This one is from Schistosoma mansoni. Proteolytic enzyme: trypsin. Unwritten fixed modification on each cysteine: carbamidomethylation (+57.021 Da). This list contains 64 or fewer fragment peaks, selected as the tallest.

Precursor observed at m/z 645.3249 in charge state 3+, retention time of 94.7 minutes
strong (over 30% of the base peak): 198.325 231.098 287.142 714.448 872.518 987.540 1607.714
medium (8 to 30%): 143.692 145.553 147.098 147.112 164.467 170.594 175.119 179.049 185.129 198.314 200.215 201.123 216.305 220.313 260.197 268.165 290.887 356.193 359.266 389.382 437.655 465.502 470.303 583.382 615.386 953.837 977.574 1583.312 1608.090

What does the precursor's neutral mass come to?
The m/z less the proton mass (1.00728), all multiplied by 3, is 1932.953 Da.

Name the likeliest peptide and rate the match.
(+42.01)-MLATEMDLDSAVQQVLK (prob. 0.99)

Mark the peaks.
147.112 y1
260.197 y2
287.142 b2
356.193 internal VQQ
359.266 y3
470.303 y4-NH3
615.386 y5
714.448 y6
872.518 y8
987.540 y9

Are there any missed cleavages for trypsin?
No, none.